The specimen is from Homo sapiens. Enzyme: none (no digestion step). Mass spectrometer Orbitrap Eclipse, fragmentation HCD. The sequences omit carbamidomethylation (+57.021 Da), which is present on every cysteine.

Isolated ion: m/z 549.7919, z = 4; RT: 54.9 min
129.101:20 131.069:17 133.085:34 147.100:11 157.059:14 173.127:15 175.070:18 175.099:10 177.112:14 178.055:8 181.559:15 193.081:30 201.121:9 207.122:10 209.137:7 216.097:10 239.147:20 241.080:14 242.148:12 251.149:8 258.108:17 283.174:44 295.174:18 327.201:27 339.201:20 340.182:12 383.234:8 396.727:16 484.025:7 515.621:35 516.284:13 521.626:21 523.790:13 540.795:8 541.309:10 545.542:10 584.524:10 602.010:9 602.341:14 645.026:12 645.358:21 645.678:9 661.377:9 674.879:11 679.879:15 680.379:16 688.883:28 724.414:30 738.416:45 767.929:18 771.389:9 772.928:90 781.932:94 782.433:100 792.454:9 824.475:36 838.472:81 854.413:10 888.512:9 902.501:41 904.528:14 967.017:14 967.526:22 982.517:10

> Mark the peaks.
* 175.07 = y(2)-H2O
* 193.08 = y(2)
* 242.15 = internal QL
* 258.11 = internal QE
* 340.18 = b(6)++
* 396.73 = b(7)++
* 521.63 = b(14)+++
* 545.54 = prec-NH3++++
* 602.01 = b(16)+++
* 602.34 = b(16)+++ isotope
* 645.03 = b(17)+++
* 645.36 = b(11)++
* 679.88 = b(12)-H2O++
* 680.38 = b(12)-NH3++
* 688.88 = b(12)++
* 738.42 = b(13)++
* 772.93 = b(14)-H2O++
* 781.93 = b(14)++
* 782.43 = b(14)++ isotope
* 792.45 = b(7)
* 838.47 = b(15)++
* 902.50 = b(16)++
* 967.02 = b(17)++
* 967.53 = b(17)++ isotope

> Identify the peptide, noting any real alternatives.
GHRQLSLPRFPSVSLQEASS, probability 99%

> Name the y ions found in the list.
y2.

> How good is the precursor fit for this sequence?
m/z (calc) = 549.7935; error = -2.8 ppm.